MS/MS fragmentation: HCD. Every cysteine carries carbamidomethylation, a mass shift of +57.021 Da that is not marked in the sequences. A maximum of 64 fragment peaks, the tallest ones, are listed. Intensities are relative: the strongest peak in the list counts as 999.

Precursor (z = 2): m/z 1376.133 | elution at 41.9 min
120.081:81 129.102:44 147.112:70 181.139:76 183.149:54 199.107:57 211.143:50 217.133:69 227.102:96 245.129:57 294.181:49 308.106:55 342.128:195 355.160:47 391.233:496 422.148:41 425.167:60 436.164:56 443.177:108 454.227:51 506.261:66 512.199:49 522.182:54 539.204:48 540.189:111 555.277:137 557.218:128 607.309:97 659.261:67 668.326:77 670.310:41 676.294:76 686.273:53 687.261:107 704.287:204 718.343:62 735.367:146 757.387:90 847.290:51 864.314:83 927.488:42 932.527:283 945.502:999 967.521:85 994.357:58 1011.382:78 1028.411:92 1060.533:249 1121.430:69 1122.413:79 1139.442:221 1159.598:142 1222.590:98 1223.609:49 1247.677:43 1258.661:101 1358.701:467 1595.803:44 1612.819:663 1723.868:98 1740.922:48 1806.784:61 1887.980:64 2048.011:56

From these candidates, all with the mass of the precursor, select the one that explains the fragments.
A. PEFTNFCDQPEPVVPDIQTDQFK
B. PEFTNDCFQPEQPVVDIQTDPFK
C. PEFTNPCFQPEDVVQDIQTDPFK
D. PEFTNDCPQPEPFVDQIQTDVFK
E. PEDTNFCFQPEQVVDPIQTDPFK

E: PEDTNFCFQPEQVVDPIQTDPFK. Per candidate, the matched b and y ions number 6 for A, 15 for B, 7 for C, 7 for D and 20 for E.

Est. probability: 0.99
What each peak is: 147.112 y1 | 294.181 y2 | 391.233 y3 | 506.261 y4 | 607.309 y5 | 735.367 y6 | 945.502 y8 | 1060.533 y9 | 1159.598 y10 | 1258.661 y11 | 1612.819 y14 | 227.102 b2 | 342.128 b3 | 443.177 b4 | 557.218 b5 | 704.287 b6 | 864.314 b7 | 1011.382 b8 | 1139.442 b9 | 1806.784 b15 | 129.102 y1-H2O | 718.343 y6-NH3 | 927.488 y8-H2O | 1595.803 y14-NH3 | 1723.868 y15-NH3 | 425.167 b4-H2O | 539.204 b5-H2O | 540.189 b5-NH3 | 686.273 b6-H2O | 687.261 b6-NH3 | 847.290 b7-NH3 | 994.357 b8-NH3 | 1121.430 b9-H2O | 1122.413 b9-NH3 | 199.107 a2 | 676.294 a6 | 183.149 int(PI-CO) | 211.143 int(PI) | 217.133 int(PF-CO) | 245.129 int(PF) | 308.106 int(FC) | 355.160 int(QPE) | 422.148 int(NFC) | 436.164 int(CFQ) | 454.227 int(PEQV) | 555.277 int(PIQTD) | 668.326 int(PEQVVD) | 120.081 imm(F)